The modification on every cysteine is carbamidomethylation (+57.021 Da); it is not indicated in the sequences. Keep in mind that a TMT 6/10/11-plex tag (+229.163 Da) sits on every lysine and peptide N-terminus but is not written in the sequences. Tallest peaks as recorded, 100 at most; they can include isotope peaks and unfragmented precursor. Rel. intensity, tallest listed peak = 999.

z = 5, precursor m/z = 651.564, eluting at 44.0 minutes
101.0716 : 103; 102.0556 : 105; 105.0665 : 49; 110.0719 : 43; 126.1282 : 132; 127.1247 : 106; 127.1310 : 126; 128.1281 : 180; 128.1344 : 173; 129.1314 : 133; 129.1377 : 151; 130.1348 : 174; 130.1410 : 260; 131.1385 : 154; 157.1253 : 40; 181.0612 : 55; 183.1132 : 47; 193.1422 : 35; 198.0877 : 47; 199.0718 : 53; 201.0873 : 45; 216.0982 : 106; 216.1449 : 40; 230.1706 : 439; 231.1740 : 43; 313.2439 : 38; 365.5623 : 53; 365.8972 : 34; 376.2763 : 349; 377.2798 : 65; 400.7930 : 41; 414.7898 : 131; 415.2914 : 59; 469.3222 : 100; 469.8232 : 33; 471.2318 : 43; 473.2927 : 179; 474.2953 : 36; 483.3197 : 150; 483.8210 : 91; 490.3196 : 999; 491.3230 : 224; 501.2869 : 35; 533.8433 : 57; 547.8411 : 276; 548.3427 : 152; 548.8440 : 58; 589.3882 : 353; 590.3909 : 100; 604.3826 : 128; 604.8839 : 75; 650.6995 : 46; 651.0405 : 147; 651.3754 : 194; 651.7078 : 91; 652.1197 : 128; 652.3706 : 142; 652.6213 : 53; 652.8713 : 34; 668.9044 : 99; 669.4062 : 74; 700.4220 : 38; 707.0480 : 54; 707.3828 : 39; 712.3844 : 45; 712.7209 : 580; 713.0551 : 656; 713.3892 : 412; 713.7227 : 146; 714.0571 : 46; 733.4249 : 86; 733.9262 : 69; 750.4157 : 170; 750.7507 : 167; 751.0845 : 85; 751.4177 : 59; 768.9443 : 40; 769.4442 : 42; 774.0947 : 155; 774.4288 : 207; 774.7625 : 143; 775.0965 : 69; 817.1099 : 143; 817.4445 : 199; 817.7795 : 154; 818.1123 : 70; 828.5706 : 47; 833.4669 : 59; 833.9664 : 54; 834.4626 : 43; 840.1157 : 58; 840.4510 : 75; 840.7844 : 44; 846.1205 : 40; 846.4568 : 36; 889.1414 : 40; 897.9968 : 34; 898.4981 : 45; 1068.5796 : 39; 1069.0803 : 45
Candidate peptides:
- KIQHELEEAEERADIAESQVNK, probability 0.45
- KLQHELEEAEERADIAESQVNK, probability 0.45
Precursor neutral mass: 3252.784 Da
Peak identities (top candidate): 376.2763: y1 | 490.3196: y2 | 589.3882: y3 | 828.5706: b3 | 414.7898: b3++ | 483.3197: b4++ | 547.8411: b5++ | 365.5623: b5+++ | 604.3826: b6++ | 668.9044: b7++ | 733.4249: b8++ | 768.9443: b9++ | 833.4669: b10++ | 889.1414: b19+++ | 473.2927: y2-NH3 | 700.4220: y4-NH3 | 198.0877: int. SQ-H2O | 201.0873: int. EA | 216.0982: int. SQ | 101.0716: Q immonium | 102.0556: E immonium | 110.0719: H immonium | 230.1706: cleaved tag | 126.1282: reporter | 127.1247: reporter | 127.1310: reporter | 128.1281: reporter | 128.1344: reporter | 129.1314: reporter | 129.1377: reporter | 130.1348: reporter | 130.1410: reporter | 131.1385: reporter | 231.1740: cleaved tag M+1 | 365.8972: b5+++ M+1 | 377.2798: y1 M+1 | 415.2914: b3++ M+1 | 474.2953: y2-NH3 M+1 | 483.8210: b4++ M+1 | 491.3230: y2 M+1 | 548.3427: b5++ M+1 | 548.8440: b5++ M+2 | 590.3909: y3 M+1 | 604.8839: b6++ M+1 | 669.4062: b7++ M+1 | 733.9262: b8++ M+1 | 769.4442: b9++ M+1 | 833.9664: b10++ M+1 | 834.4626: b10++ M+2

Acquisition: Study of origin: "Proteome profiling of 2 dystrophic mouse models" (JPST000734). This sample is of Mus musculus origin. Sample details: strain: C57BL/6 background; material: tibialis anterior muscle; health: mixed: healthy and Duchenne muscular dystrophy models; time: 80 weeks of age; multiplexed genotypes: wild type, mdx, mdx52 (3 mice each); fraction: IEF fraction 67. Enzymatic digestion was performed using trypsin. MS instrument: Q Exactive | fragmentation: HCD.